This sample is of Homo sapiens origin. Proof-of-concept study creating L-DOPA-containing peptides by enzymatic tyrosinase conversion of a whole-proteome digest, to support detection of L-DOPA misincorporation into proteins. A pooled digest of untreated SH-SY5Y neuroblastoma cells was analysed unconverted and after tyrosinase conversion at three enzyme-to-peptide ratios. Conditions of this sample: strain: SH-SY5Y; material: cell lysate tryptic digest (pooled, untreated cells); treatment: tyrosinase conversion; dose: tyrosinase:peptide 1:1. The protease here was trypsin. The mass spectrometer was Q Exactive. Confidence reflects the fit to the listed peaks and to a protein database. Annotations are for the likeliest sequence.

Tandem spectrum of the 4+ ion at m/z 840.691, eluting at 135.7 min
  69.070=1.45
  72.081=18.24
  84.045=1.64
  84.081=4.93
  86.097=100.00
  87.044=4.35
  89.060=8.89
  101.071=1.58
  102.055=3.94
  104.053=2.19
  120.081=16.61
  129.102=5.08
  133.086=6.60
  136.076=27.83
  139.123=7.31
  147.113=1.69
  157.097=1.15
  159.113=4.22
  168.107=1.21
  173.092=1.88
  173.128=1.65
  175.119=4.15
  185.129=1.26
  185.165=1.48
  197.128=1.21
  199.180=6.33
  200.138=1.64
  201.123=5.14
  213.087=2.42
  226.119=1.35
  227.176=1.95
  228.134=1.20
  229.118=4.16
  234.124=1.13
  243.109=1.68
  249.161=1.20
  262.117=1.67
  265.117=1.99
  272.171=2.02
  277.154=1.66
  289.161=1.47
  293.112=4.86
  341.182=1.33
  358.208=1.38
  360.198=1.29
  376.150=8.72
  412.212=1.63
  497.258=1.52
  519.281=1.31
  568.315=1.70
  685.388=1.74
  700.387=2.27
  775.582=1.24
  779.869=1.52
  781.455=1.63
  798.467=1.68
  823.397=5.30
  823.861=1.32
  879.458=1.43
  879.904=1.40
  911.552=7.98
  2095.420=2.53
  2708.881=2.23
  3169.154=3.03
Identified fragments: 175.12 is y1 | 289.16 is y2 | 360.20 is y3 | 497.26 is y4 | 412.21 is y7(2+) | 779.87 is y14(2+) | 358.21 is b3 | 685.39 is b6 | 798.47 is b7 | 911.55 is b8 | 341.18 is b3-17 | 568.32 is b5-18 | 781.46 is b7-17 | 700.39 is b12-18(2+) | 173.09 is internal TA | 173.13 is internal LS-28 | 185.13 is internal AL | 199.18 is internal IL-28 | 201.12 is internal LS | 213.09 is internal DP | 226.12 is internal PQ | 227.18 is internal IL | 229.12 is internal DL | 249.16 is internal LY-28 | 265.12 is internal YE-28 | 277.15 is internal LY | 293.11 is internal YE | 519.28 is internal LLYE | 72.08 is imm V | 84.05 is imm E-18 | 84.08 is imm K-17 | 86.10 is imm L/I | 101.07 is imm Q | 102.06 is imm E | 120.08 is imm F | 136.08 is imm Y
Best candidate: [Carbamyl]-SVKDLVILLYETALLSSGFSLEDPQTHANR [0.30]